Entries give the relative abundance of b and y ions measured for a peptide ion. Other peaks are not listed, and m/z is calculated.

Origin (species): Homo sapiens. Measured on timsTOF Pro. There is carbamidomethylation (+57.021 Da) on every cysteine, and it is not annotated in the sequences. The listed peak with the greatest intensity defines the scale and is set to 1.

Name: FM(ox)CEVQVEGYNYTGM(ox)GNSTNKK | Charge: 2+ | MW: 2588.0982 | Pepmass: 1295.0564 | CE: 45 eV
# mass, rel. int., ion
295.111, 0.86, b2
455.142, 0.39, b3
584.184, 0.61, b4
683.253, 1.00, b5
691.373, 0.86, y6
910.380, 0.41, b7
952.452, 0.54, y9
1216.563, 0.51, y11
1259.507, 0.36, b10
//

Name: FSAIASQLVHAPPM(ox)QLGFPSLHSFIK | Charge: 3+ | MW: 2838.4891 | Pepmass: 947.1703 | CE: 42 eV
# mass, rel. int., ion
306.145, 0.69, b3
407.265, 0.56, y3
419.229, 0.49, b4
464.766, 0.47, y8++
490.266, 0.36, b5
494.297, 0.47, y4
538.300, 0.63, y9++
566.811, 0.64, y10++
577.298, 0.51, b6
623.353, 0.50, y11++
631.356, 0.40, y5
705.357, 0.46, b7
733.877, 0.49, b14++
744.440, 0.69, y6
760.900, 0.44, y13++
797.906, 0.42, b15++
809.427, 0.53, y14++
818.441, 0.61, b8
854.448, 0.37, b16++
857.953, 0.33, y15++
882.959, 0.67, b17++
893.471, 0.57, y16++
917.509, 0.19, b9
928.525, 0.56, y8
956.493, 1.00, b18++
962.001, 0.57, y17++
1011.535, 0.46, y18++
1054.568, 0.37, b10
1075.594, 0.41, y9
1125.605, 0.27, b11
1132.106, 0.43, y20++
1132.615, 0.78, y10
1175.622, 0.40, y21++
1211.141, 0.63, y22++
1217.123, 0.10, b23++
1222.658, 0.35, b12
1267.683, 0.23, y23++
1290.657, 0.28, b24++
1347.199, 0.48, b25++
//

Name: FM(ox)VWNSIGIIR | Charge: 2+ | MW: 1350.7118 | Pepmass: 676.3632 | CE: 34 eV
# mass, rel. int., ion
288.203, 0.60, y2
295.111, 0.47, b2
394.180, 0.55, b3
401.287, 0.17, y3
458.309, 1.00, y4
571.393, 0.52, y5
580.259, 0.33, b4
658.425, 0.75, y6
694.302, 0.29, b5
772.468, 0.94, y7
958.547, 0.43, y8
1057.615, 0.59, y9
//

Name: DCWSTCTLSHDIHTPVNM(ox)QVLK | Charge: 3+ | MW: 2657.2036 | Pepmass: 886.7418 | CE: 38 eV
# mass, rel. int., ion
276.065, 0.76, b2
359.265, 1.00, y3
462.144, 0.40, b3
472.765, 0.74, y8++
549.176, 0.66, b4
648.361, 0.36, y11++
705.874, 0.84, y12++
748.402, 0.79, y6
807.327, 0.70, b13++
817.920, 0.16, y14++
857.851, 0.73, b14++
944.523, 0.37, y8
1045.571, 0.61, y9
1055.525, 0.70, y18++
1086.451, 1.00, b18++
1099.041, 0.83, y19++
1192.080, 0.31, y20++
1200.014, 0.46, b20++
//